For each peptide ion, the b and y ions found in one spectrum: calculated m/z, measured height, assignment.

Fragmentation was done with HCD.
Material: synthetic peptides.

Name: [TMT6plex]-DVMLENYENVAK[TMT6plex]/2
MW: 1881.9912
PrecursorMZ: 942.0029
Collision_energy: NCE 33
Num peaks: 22
345.197 999 b1+
376.276 979 y1+
444.266 809 b2+
447.313 929 y2+
546.381 250 y3+
575.306 899 b3+
660.424 440 y4+
688.390 509 b4+
789.467 300 y5+
817.433 460 b5+
931.476 320 b6+
952.530 180 y6+
1066.573 330 y7+
1094.539 140 b7+
1195.616 250 y8+
1223.582 160 b8+
1308.700 140 y9+
1337.625 140 b9+
1436.693 110 b10+
1439.740 110 y10+
1507.730 70 b11+
1538.809 50 y11+

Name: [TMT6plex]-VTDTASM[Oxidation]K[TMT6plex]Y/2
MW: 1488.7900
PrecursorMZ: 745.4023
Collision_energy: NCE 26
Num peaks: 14
329.239 529 b1+
430.286 120 b2+
539.339 100 y2+
545.313 999 b3+
646.361 140 b4+
654.865 430 b8++
717.398 210 b5+
773.406 140 y4+
804.430 60 b6+
844.444 100 y5+
945.491 939 y6+
951.465 70 b7+
1060.518 160 y7+
1161.566 539 y8+

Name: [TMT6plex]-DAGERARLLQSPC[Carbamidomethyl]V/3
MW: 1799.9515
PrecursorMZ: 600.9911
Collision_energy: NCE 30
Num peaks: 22
118.086 130 y1+
278.117 390 y2+
345.197 879 b1+
375.170 999 y3+
379.703 300 b5++
415.222 20 b6++
416.234 20 b2+
462.202 170 y4+
473.256 50 b3+
493.272 180 b7++
549.815 60 b8++
600.338 360 y10++
602.298 120 b4+
606.357 130 b9++
664.859 10 y11++
670.386 130 b10++
693.370 40 y12++
713.902 110 b11++
728.888 529 y13++
762.428 10 b12++
842.444 10 b13++
1043.567 50 y9+

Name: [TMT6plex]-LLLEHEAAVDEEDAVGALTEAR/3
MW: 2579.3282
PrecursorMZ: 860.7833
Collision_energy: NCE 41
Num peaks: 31
175.119 160 y1+
246.156 240 y2+
343.254 170 b1+
375.199 30 y3+
418.266 969 b5++
456.338 280 b2+
476.246 50 y4+
482.787 999 b6++
518.305 669 b7++
553.824 240 b8++
569.422 300 b3+
589.330 40 y5+
603.358 20 b9++
660.367 50 y6+
660.872 70 b10++
698.465 979 b4+
717.389 220 y7+
725.393 10 b11++
816.457 90 y8+
835.524 70 b5+
847.428 20 b13++
887.495 200 y9+
964.567 30 b6+
1002.521 60 y10+
1035.604 20 b7+
1106.641 20 b8+
1131.564 30 y11+
1260.607 50 y12+
1375.634 40 y13+
1474.702 20 y14+
1545.739 10 y15+

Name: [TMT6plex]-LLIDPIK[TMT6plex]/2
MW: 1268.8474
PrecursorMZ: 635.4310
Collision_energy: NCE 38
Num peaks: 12
343.254 310 b1+
376.276 230 y1+
456.338 270 b2+
489.360 30 y2+
569.422 140 b3+
586.413 999 y3+
684.449 609 b4+
701.440 120 y4+
781.502 20 b5+
814.524 60 y5+
894.586 30 b6+
927.608 70 y6+

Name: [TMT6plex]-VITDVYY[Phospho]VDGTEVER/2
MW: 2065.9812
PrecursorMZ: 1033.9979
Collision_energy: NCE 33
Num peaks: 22
175.119 330 y1+
304.162 80 y2+
329.239 589 b1+
403.230 140 y3+
442.323 330 b2+
532.273 40 y4+
543.370 130 b3+
658.397 579 b4+
690.342 999 y6+
757.466 230 b5+
805.369 60 y7+
904.437 40 y8+
920.529 130 b6+
1147.467 50 y9+
1163.559 110 b7+
1262.627 70 b8+
1310.530 110 y10+
1377.654 290 b9+
1409.599 220 y11+
1524.625 60 y12+
1625.673 110 y13+
1738.757 100 y14+

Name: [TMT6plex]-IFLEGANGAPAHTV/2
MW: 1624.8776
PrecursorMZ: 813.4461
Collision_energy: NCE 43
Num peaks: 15
110.071 999 Imm-H
219.134 40 y2+
343.254 380 b1+
356.193 100 y3+
427.230 10 y4+
490.323 330 b2+
524.283 40 y5+
603.407 200 b3+
732.449 190 b4+
789.471 180 b5+
860.508 120 b6+
974.551 80 b7+
1031.572 150 b8+
1102.609 100 b9+
1270.699 10 b11+

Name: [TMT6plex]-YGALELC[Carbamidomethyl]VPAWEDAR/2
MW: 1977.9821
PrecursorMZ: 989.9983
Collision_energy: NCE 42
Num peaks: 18
175.119 310 y1+
246.156 999 y2+
361.183 90 y3+
393.234 180 b1+
450.255 210 b2+
490.226 20 y4+
521.292 250 b3+
634.376 130 b4+
676.305 20 y5+
747.342 10 y6+
763.419 220 b5+
844.395 70 y7+
876.503 80 b6+
943.463 10 y8+
1036.533 60 b7+
1103.494 20 y9+
1135.602 10 b8+
1216.578 20 y10+

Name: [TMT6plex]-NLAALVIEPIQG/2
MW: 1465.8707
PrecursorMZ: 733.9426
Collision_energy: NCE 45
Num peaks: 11
204.098 180 y2+
317.182 20 y3+
344.213 280 b1+
414.235 30 y4+
457.297 280 b2+
528.334 539 b3+
599.371 999 b4+
712.456 799 b5+
811.524 340 b6+
924.608 40 b7+
1053.651 20 b8+

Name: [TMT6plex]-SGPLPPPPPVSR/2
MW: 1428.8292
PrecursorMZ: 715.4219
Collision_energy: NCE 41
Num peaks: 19
175.119 270 y1+
262.151 30 y2+
317.202 280 b1+
326.692 60 y6++
374.224 400 b2+
375.219 70 y7++
423.745 10 y8++
458.272 60 y4+
471.276 160 b3+
555.325 130 y5+
584.361 999 b4+
652.378 320 y6+
681.413 90 b5+
749.430 340 y7+
778.466 20 b6+
846.483 799 y8+
959.567 50 y9+
1056.620 150 y10+
1113.641 150 y11+

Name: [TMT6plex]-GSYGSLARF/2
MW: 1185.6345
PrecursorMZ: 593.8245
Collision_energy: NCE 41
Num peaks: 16
166.086 80 y1+
287.192 80 b1+
322.187 40 y2+
374.224 90 b2+
393.224 50 y3+
506.309 40 y4+
511.285 80 b8++
537.287 130 b3+
593.341 110 y5+
594.308 559 b4+
650.362 100 y6+
681.341 999 b5+
794.425 330 b6+
813.425 70 y7+
865.462 220 b7+
900.457 60 y8+

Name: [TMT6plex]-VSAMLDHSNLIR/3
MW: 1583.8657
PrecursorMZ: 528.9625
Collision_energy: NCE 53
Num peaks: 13
175.119 538 y1+
288.203 77 y2+
329.239 519 b1+
401.287 58 y3+
416.271 999 b2+
487.308 845 b3+
492.263 19 b7++
515.330 77 y4+
602.362 192 y5+
618.348 250 b4+
731.432 38 b5+
739.421 77 y6+
846.459 96 b6+

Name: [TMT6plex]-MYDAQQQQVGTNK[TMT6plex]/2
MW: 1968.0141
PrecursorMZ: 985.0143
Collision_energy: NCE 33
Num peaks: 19
361.211 400 b1+
376.276 300 y1+
490.319 260 y2+
524.274 170 b2+
591.366 160 y3+
639.301 999 b3+
648.388 729 y4+
710.338 260 b4+
747.456 310 y5+
838.397 290 b5+
875.515 150 y6+
966.455 260 b6+
1003.573 120 y7+
1094.514 230 b7+
1131.632 50 y8+
1222.572 160 b8+
1259.691 40 y9+
1321.641 150 b9+
1330.728 210 y10+

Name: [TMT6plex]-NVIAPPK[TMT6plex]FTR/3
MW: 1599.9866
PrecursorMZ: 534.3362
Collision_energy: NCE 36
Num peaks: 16
175.119 919 y1+
344.213 440 b1+
443.282 889 b2+
487.803 709 y6++
523.321 240 y7++
556.366 769 b3+
579.863 300 y8++
589.887 230 b7++
627.403 999 b4+
629.398 330 y9++
713.945 360 b9++
724.456 310 b5+
877.546 200 y5+
974.598 819 y6+
1045.636 589 y7+
1158.720 270 y8+